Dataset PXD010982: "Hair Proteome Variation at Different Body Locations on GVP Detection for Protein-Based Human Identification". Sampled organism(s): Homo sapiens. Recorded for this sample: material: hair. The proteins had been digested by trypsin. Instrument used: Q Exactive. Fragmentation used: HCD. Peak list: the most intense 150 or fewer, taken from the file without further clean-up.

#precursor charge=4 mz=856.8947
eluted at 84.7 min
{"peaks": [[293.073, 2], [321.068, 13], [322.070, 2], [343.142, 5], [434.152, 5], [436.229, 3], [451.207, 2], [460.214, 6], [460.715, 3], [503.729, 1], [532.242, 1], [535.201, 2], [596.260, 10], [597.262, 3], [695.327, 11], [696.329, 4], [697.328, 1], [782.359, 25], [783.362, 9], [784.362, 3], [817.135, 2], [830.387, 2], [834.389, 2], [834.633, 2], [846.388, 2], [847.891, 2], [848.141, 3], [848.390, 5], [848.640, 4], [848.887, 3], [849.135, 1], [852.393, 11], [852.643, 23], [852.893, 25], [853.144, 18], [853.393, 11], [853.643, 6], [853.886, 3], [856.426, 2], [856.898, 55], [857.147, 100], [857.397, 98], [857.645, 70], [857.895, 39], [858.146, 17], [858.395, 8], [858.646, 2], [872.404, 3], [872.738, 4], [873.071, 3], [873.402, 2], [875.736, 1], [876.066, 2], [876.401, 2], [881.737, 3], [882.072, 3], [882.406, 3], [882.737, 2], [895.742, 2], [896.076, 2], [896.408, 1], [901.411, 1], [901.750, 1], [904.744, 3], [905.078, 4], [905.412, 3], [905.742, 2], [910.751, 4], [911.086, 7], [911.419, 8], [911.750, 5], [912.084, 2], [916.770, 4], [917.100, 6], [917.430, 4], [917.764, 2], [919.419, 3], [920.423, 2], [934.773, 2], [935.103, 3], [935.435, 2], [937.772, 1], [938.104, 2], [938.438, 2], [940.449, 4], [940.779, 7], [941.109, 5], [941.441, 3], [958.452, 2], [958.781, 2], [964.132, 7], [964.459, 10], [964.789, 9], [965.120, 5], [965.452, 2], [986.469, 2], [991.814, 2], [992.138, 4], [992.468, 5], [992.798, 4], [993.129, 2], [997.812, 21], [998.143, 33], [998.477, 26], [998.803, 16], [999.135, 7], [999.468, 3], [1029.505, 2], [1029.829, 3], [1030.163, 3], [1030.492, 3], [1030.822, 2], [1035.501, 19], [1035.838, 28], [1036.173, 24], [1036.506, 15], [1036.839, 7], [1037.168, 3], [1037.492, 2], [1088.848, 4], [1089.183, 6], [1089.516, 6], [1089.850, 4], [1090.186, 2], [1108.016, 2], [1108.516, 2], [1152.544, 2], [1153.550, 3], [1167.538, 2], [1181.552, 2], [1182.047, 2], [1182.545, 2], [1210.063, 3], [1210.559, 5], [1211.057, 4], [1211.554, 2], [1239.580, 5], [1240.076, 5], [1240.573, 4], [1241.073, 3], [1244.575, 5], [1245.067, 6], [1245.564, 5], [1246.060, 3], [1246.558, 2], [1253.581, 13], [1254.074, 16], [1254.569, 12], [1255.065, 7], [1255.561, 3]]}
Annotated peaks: 436.229 = y4 | 596.260 = y5 | 695.327 = y6 | 782.359 = y7 | 919.419 = y8 | 460.214 = y8++ | 503.729 = y9++ | 532.242 = y10++ | 1244.575 = y23++ | 916.770 = y25+++ | 940.449 = y26+++ | 964.132 = y27+++ | 997.812 = y28+++ | 1035.501 = y29+++ | 1088.848 = y30+++ | 321.068 = b2 | 434.152 = b3 | 535.201 = b4 | 1108.016 = b20++ | 1181.552 = b21++ | 1210.063 = b22++ | 1253.581 = b23++ | 881.737 = b24+++ | 910.751 = b25+++ | 901.411 = y8-H2O | 451.207 = y8-H2O++ | 293.073 = a2 | 852.393 = precursor-H2O++++ | 852.643 = precursor-NH3++++ | 856.898 = precursor++++ | 322.070 = b2 isotope | 460.715 = y8++ isotope | 597.262 = y5 isotope | 696.329 = y6 isotope | 697.328 = y6 2nd isotope | 783.362 = y7 isotope | 784.362 = y7 2nd isotope | 852.893 = precursor-NH3++++ isotope | 853.144 = precursor-NH3++++ 2nd isotope | 853.393 = precursor-NH3++++ 3rd isotope | 857.147 = precursor++++ isotope | 857.397 = precursor++++ 2nd isotope | 857.645 = precursor++++ 3rd isotope | 882.072 = b24+++ isotope | 882.406 = b24+++ 2nd isotope | 882.737 = b24+++ 3rd isotope | 911.086 = b25+++ isotope | 911.419 = b25+++ 2nd isotope | 911.750 = b25+++ 3rd isotope | 917.100 = y25+++ isotope | 917.430 = y25+++ 2nd isotope | 917.764 = y25+++ 3rd isotope | 920.423 = y8 isotope | 940.779 = y26+++ isotope | 941.109 = y26+++ 2nd isotope | 941.441 = y26+++ 3rd isotope | 964.459 = y27+++ isotope | 964.789 = y27+++ 2nd isotope | 965.120 = y27+++ 3rd isotope | 998.143 = y28+++ isotope | 998.477 = y28+++ 2nd isotope | 998.803 = y28+++ 3rd isotope | 1035.838 = y29+++ isotope | 1036.173 = y29+++ 2nd isotope | 1036.506 = y29+++ 3rd isotope | 1089.183 = y30+++ isotope | 1089.516 = y30+++ 2nd isotope | 1089.850 = y30+++ 3rd isotope | 1108.516 = b20++ isotope | 1182.047 = b21++ isotope | 1182.545 = b21++ 2nd isotope | 1210.559 = b22++ isotope | 1211.057 = b22++ 2nd isotope | 1211.554 = b22++ 3rd isotope | 1245.067 = y23++ isotope | 1245.564 = y23++ 2nd isotope | 1246.060 = y23++ 3rd isotope | 1254.074 = b23++ isotope | 1254.569 = b23++ 2nd isotope | 1255.065 = b23++ 3rd isotope
Call: C[Carbamidomethyl]C[Carbamidomethyl]ITAAPYRGISC[Carbamidomethyl]YRGLTGGFGSHSVC[Carbamidomethyl]GGFR
Confidence: 99%
Molecular formula: C145H222N46O43S4 | Calculated mass: 3423.5482 Da | Error: +0.4 ppm | Explained intensity: 79% | Cleavages seen: 15 of 30 | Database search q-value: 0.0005 | Order not shown by the fragments: P7-Y8, R9-G20, G28-R31